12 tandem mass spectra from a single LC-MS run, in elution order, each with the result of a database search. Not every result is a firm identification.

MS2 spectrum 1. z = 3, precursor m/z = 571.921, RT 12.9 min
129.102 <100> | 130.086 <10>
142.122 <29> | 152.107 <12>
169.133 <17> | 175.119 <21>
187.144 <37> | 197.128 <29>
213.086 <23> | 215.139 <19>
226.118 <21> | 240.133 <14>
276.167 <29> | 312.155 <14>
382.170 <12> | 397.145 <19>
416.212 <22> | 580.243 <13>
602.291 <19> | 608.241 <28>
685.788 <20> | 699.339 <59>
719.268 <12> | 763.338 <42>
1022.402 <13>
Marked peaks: 175.119 [y1 +R], 276.167 [y2 +T], 763.338 [y7], 382.170 [y7^2+], 580.243 [y11^2+], 685.788 [y13^2+ +PN], 215.139 [b2 +LT], 602.291 [y6-64], 699.339 [y7-64], 197.128 [b2-18], 187.144 [a2], 397.145 [internal HGSD], 608.241 [internal PNHGSD]
Likeliest peptide: LTEPNHGSDPGGM[Oxidation]ETR (prob. 90%)
Monoisotopic mass: 1712.7424 Da
Order not shown by the fragments: L1-T2, P4-N5, H6-D9, P10-E14

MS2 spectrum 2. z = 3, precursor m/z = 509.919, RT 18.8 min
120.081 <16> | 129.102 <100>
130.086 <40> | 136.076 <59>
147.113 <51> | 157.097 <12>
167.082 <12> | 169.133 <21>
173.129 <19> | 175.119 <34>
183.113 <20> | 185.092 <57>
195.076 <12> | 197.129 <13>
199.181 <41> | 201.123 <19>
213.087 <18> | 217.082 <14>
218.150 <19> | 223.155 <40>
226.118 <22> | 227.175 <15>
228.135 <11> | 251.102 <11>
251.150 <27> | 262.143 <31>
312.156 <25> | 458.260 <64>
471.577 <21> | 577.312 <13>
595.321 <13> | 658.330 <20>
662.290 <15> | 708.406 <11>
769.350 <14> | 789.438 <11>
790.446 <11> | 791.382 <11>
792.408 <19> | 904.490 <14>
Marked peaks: 147.113 [y1 +K], 262.143 [y2 +D], 458.260 [y4 +PV], 595.321 [y5 +H], 708.406 [y6 +I], 658.330 [y11^2+], 471.577 [y12^3+ +P], 213.087 [b2 +DP], 129.102 [y1-18], 130.086 [y1-17], 577.312 [y5-18], 195.076 [b2-18], 185.092 [a2], 312.156 [internal PVD], 136.076 [immonium Y]
Likeliest peptide: DPSDYNKIHPVDK (prob. 99%)
Monoisotopic mass: 1526.7365 Da
Order not shown by the fragments: S3-K7, P10-V11

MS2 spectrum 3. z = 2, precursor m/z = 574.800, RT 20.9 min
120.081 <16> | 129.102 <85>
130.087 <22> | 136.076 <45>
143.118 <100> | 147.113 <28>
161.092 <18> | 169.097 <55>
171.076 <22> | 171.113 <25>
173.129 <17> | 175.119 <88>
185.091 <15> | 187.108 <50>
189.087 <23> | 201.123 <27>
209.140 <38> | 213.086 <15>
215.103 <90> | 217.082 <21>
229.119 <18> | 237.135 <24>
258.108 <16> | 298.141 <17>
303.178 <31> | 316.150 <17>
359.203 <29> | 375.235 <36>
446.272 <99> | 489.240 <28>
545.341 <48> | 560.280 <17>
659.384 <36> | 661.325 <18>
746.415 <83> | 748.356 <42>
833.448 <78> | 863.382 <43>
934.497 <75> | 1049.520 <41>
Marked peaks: 175.119 [y1 +R], 375.235 [y3 +SI], 446.272 [y4 +A], 545.341 [y5 +V], 659.384 [y6 +N], 746.415 [y7 +S], 833.448 [y8 +S], 934.497 [y9 +T], 1049.520 [y10 +D], 215.103 [b2 +VD], 316.150 [b3 +T], 298.141 [b3-18], 187.108 [a2], 143.118 [internal VA-28], 161.092 [internal TS-28], 171.076 [internal TS-18], 171.113 [internal VA], 173.129 [internal SI-28], 189.087 [internal TS], 201.123 [internal SI], 217.082 [internal DT]
Likeliest peptide: VDTSSNVASIR (prob. 99%)
Monoisotopic mass: 1147.5833 Da
Order not shown by the fragments: S9-I10

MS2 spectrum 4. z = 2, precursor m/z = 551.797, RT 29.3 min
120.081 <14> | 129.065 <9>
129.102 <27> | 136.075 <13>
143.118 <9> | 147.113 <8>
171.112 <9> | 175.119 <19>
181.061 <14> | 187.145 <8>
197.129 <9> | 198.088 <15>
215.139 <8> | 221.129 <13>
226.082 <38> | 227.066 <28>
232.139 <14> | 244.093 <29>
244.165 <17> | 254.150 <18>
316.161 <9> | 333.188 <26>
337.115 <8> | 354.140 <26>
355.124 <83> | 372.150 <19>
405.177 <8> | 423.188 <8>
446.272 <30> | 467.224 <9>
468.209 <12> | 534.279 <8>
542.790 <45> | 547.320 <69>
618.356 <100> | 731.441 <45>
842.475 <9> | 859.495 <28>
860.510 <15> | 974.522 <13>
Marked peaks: 175.119 [y1 +R], 232.139 [y2 +G], 333.188 [y3 +T], 446.272 [y4 +L], 547.320 [y5 +T], 618.356 [y6 +A], 731.441 [y7 +L], 859.495 [y8 +Q], 974.522 [y9 +D], 244.093 [b2 +QD], 372.150 [b3 +Q], 316.161 [y3-17], 842.475 [y8-17], 226.082 [b2-18], 227.066 [b2-17], 354.140 [b3-18], 355.124 [b3-17], 467.224 [b4-18], 468.209 [b4-17], 542.790 [prec-18^2+], 187.145 [internal TL-28], 197.129 [internal TL-18], 215.139 [internal TL]
Likeliest peptide: QDQLATLTGR (prob. 99%)
Monoisotopic mass: 1101.5778 Da
Order not shown by the fragments: none

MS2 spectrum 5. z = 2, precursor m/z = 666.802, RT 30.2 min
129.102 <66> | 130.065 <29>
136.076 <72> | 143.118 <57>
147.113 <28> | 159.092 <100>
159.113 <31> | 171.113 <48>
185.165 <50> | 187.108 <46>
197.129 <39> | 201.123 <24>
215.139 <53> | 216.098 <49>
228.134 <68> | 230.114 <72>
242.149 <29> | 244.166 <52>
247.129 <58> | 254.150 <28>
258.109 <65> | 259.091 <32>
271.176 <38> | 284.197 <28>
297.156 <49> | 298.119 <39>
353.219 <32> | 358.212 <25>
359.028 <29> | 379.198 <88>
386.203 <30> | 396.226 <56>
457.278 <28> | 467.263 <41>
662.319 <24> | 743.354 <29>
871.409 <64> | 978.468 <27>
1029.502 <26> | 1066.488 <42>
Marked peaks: 743.354 [b6], 871.409 [b7 +Q], 258.109 [y2-18], 259.091 [y2-17], 159.092 [immonium W]
Likeliest peptide: QREPTMQWQE (prob. 55%)

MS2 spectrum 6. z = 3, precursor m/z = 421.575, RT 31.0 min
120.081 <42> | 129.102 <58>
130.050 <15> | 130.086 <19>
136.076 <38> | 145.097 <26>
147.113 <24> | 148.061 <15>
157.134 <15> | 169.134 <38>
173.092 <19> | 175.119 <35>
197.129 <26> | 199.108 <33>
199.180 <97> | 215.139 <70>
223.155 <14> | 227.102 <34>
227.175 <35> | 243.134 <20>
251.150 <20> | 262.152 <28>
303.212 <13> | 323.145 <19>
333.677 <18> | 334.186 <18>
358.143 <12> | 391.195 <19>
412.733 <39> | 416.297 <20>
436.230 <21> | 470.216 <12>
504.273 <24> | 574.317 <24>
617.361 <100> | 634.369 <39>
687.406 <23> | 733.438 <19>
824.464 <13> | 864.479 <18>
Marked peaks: 147.113 [y1 +K], 574.317 [y5], 687.406 [y6 +L], 824.464 [y7 +H], 412.733 [y7^2+], 243.134 [b2 +LE], 129.102 [y1-18], 130.086 [y1-17], 215.139 [a2], 334.186 [internal PVH]
Likeliest peptide: LEPVHLAENLK (prob. 99%)
Monoisotopic mass: 1261.7030 Da
Order not shown by the fragments: L1-E2, P3-V4, A7-L10

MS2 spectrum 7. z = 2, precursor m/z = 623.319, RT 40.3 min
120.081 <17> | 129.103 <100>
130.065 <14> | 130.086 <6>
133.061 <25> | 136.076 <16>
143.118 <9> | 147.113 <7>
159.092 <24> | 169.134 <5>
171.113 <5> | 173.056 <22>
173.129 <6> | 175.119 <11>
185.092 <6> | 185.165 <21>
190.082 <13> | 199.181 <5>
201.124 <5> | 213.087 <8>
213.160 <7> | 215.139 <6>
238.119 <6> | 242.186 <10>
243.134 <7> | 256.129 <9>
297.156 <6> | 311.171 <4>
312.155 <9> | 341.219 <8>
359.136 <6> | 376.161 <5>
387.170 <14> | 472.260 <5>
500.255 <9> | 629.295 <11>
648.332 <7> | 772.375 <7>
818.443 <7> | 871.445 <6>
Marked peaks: 133.061 [y1 +N], 190.082 [y2 +G], 376.161 [y3 +W], 242.186 [b2 +LK], 173.056 [y2-17], 359.136 [y3-17], 238.119 [internal PGT-18], 256.129 [internal PGT], 387.170 [internal PGTM], 500.255 [internal PGTMI], 629.295 [internal PGTMIE], 159.092 [immonium W]
Likeliest peptide: LKPGTMIEWGN (prob. 70%)

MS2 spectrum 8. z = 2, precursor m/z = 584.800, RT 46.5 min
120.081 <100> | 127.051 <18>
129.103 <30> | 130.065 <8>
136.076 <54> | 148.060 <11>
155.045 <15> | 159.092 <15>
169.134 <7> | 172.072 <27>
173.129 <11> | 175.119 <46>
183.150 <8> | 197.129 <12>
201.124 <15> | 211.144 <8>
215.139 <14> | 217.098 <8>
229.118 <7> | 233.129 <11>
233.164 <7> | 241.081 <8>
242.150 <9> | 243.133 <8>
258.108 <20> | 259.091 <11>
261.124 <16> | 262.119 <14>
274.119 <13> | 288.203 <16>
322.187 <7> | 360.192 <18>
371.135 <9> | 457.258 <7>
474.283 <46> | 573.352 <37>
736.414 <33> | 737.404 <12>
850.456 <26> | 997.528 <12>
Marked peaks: 175.119 [y1 +R], 288.203 [y2 +L], 474.283 [y3 +W], 573.352 [y4 +V], 736.414 [y5 +Y], 850.456 [y6 +N], 997.528 [y7 +F], 172.072 [b2 +GN], 457.258 [y3-17], 155.045 [b2-17], 262.119 [internal NF], 120.081 [immonium F], 136.076 [immonium Y], 159.092 [immonium W]
Likeliest peptide: GNFNYVWLR (prob. 99%)
Monoisotopic mass: 1167.5825 Da
Order not shown by the fragments: G1-N2

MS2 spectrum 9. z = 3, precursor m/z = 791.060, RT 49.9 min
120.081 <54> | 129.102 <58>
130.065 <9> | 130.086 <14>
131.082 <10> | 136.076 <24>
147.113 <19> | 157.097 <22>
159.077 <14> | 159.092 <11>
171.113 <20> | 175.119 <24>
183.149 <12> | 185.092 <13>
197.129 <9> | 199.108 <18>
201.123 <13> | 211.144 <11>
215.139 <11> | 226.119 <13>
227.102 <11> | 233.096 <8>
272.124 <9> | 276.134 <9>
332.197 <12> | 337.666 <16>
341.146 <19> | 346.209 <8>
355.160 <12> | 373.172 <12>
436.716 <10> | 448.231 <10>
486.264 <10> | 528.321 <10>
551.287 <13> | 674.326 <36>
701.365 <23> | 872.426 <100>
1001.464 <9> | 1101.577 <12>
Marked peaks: 175.119 [y1 +R], 448.231 [y3 +SW], 674.326 [y5 +PE], 337.666 [y5^2+], 872.426 [y7 +PT], 436.716 [y7^2+], 1001.464 [y8 +E], 157.097 [b2 +GV], 272.124 [b3 +D], 373.172 [b4 +T], 355.160 [b4-18], 129.102 [a2], 131.082 [internal SA-28], 159.077 [internal SA], 171.113 [internal PT-28], 197.129 [internal TI-18], 199.108 [internal PT], 215.139 [internal TI], 227.102 [internal EP], 159.092 [immonium W]
Likeliest peptide: GVDTILDKVDGVSAEPTPESWR (prob. 90%)
Monoisotopic mass: 2370.1703 Da
Order not shown by the fragments: G1-V2, I5-A14, P16-T17, P18-E19, S20-W21

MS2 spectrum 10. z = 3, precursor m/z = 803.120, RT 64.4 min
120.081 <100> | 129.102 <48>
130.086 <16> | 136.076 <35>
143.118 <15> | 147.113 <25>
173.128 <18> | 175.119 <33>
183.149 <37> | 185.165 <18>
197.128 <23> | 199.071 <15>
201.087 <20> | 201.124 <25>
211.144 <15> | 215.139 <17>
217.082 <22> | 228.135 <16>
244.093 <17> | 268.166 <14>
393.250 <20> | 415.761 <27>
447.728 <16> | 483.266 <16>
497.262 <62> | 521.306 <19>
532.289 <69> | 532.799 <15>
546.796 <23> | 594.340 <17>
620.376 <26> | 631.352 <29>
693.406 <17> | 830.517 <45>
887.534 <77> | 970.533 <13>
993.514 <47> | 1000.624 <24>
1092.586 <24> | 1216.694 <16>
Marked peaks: 147.113 [y1 +K], 393.250 [y3 +FV], 521.306 [y4 +Q], 620.376 [y5 +V], 830.517 [y7 +PI], 415.761 [y7^2+], 887.534 [y8 +G], 1000.624 [y9 +L], 1216.694 [y11 +SE], 197.128 [b2 +VP], 594.340 [b5 +FIH], 693.406 [b6 +V], 993.514 [b9 +GN[Deamidated]Q], 497.262 [b9^2+], 1092.586 [b10 +V], 546.796 [b10^2+], 129.102 [y1-18], 130.086 [y1-17], 183.149 [internal PI-28], 199.071 [internal SE-18], 211.144 [internal PI], 217.082 [internal SE], 228.135 [internal QV], 244.093 [internal N[Deamidated]Q], 268.166 [internal LGP], 120.081 [immonium F]
Likeliest peptide: VPFIHVGN[Deamidated]QVVSELGPIVQFVK (prob. 85%); alternatively VPFIHVGNQ[Deamidated]VVSELGPIVQFVK (prob. 10%)
Monoisotopic mass: 2406.3311 Da
Order not shown by the fragments: V1-P2, F3-H5, G7-Q9, S12-E13, P16-I17, F20-V21

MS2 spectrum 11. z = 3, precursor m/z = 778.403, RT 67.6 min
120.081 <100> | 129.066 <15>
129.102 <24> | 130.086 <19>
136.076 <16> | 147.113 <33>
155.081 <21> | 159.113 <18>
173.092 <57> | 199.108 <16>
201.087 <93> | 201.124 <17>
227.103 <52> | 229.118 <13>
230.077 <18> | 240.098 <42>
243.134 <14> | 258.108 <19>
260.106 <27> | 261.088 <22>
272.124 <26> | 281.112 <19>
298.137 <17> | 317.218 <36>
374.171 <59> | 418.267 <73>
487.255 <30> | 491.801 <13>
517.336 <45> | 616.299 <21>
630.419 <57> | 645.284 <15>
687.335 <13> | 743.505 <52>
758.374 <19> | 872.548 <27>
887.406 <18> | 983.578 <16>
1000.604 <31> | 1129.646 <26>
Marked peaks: 147.113 [y1 +K], 317.218 [y3 +GI], 159.113 [y3^2+], 418.267 [y4 +T], 517.336 [y5 +V], 630.419 [y6 +L], 743.505 [y7 +I], 872.548 [y8 +E], 1000.604 [y9 +Q], 1129.646 [y10 +E], 201.087 [b2 +AE], 272.124 [b3 +A], 645.284 [b6 +PEF], 758.374 [b7 +I], 129.102 [y1-18], 130.086 [y1-17], 201.124 [y4-17^2+], 983.578 [y9-17], 491.801 [y9-18^2+], 173.092 [a2], 199.108 [internal PE-28], 227.103 [internal PE], 229.118 [internal VE], 240.098 [internal EQ-18], 243.134 [internal IE], 258.108 [internal EQ], 261.088 [internal EM], 374.171 [internal PEF], 487.255 [internal PEFI], 616.299 [internal PEFIE], 120.081 [immonium F]
Likeliest peptide: AEAPEFIEMSVEQEILVTGIK (prob. 99%)
Monoisotopic mass: 2332.1872 Da
Order not shown by the fragments: A1-E2, P4-F6, E8-V11, G19-I20

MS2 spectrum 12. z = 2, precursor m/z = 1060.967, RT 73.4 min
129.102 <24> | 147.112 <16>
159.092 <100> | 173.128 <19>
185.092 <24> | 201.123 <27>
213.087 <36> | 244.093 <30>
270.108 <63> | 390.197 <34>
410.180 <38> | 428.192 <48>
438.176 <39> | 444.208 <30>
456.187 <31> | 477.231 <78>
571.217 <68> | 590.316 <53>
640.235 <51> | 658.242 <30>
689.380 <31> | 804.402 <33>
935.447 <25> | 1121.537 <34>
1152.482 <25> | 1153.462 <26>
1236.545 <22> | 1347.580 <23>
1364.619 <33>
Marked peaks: 147.112 [y1 +K], 390.197 [y4 +GGE], 477.231 [y5 +S], 590.316 [y6 +L], 689.380 [y7 +V], 804.402 [y8 +D], 935.447 [y9 +M], 1121.537 [y10 +W], 1236.545 [y11 +D], 1364.619 [y12 +Q], 213.087 [b2 +[Delta:H(2)C(2)]-EG], 270.108 [b3 +G], 456.187 [b4 +W], 571.217 [b5 +D], 658.242 [b6 +S], 129.102 [y1-18], 1347.580 [y12-17], 438.176 [b4-18], 640.235 [b6-18], 185.092 [a2], 428.192 [a4], 173.128 [internal LS-28], 201.123 [internal LS], 244.093 [internal QD], 159.092 [immonium W]
Likeliest peptide: [Delta:H(2)C(2)]-EGGWDSVQDWMDVLSGGEK (prob. 90%)
Monoisotopic mass: 2119.9157 Da
Order not shown by the fragments: E1-G2, G16-E18

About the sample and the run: The biological source of the sample is Mus musculus. Sample conditions: material: kidney mitochondrial membranes; genotype: wild type; health: healthy; time: age 4-5 weeks. Enzymatic digestion was performed using trypsin. Acquired on Q Exactive HF with HCD.